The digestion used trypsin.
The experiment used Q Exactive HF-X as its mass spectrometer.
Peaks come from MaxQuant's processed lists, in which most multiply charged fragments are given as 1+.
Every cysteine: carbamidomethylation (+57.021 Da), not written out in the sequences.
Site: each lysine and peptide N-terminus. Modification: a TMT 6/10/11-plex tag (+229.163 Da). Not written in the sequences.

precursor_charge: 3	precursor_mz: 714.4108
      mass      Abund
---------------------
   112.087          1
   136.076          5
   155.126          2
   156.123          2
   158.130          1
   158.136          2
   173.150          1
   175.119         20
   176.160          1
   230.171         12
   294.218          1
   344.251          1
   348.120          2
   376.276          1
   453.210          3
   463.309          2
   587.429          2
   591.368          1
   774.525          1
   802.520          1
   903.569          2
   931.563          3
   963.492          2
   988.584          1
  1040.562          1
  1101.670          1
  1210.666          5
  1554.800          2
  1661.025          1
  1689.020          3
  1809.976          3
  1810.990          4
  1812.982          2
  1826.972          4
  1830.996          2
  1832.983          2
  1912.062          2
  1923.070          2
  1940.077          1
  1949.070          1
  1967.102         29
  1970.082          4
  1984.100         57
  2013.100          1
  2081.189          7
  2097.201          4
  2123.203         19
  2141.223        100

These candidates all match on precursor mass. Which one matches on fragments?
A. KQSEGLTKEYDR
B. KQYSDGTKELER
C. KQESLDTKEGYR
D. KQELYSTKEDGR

Option A, KQSEGLTKEYDR. Matched b and y ion counts: 13 for A, 5 for B, 7 for C and 5 for D.

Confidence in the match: almost certain, 99%
Fragment ions:
mz,ion
112.087,Imm-R-NH3
136.076,Imm-Y
175.119,y1
230.171,intact tag
294.218,b1++
453.210,y3
587.429,b1
774.525,a3
802.520,b3
903.569,a4
931.563,b4
988.584,b5
1040.562,y6
1101.670,b6
1210.666,y8
1554.800,y11
1661.025,a9
1689.020,b9
1967.102,b11
2141.223,precursor